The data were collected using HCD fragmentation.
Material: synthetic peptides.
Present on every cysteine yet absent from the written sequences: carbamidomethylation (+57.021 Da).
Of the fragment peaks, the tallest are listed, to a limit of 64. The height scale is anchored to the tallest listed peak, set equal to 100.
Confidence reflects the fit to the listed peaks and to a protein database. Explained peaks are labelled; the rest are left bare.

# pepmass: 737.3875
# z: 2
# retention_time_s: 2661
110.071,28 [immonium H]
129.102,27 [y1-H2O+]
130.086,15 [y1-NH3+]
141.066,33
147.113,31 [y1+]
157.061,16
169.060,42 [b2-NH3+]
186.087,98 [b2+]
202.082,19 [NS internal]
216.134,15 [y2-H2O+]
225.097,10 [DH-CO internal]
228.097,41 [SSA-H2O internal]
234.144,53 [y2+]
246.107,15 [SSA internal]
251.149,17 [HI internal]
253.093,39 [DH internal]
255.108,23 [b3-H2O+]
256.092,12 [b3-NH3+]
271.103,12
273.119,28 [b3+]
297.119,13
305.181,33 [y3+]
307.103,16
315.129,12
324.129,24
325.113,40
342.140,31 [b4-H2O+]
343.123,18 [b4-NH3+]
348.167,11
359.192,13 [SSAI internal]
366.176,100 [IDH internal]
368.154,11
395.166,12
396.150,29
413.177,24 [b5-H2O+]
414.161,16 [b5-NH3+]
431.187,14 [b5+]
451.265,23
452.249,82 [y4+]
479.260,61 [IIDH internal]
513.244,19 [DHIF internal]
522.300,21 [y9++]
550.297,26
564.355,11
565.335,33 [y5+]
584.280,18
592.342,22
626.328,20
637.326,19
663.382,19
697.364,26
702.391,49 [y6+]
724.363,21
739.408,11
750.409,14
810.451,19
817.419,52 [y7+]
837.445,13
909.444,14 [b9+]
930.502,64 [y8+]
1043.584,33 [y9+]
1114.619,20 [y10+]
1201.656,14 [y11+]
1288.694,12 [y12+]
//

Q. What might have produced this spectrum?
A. ANSSAIIDHIFASK
Est. probability: 0.99
Other possibilities: none

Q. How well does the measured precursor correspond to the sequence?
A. -1.3 ppm, based on a calculated m/z of 737.3884.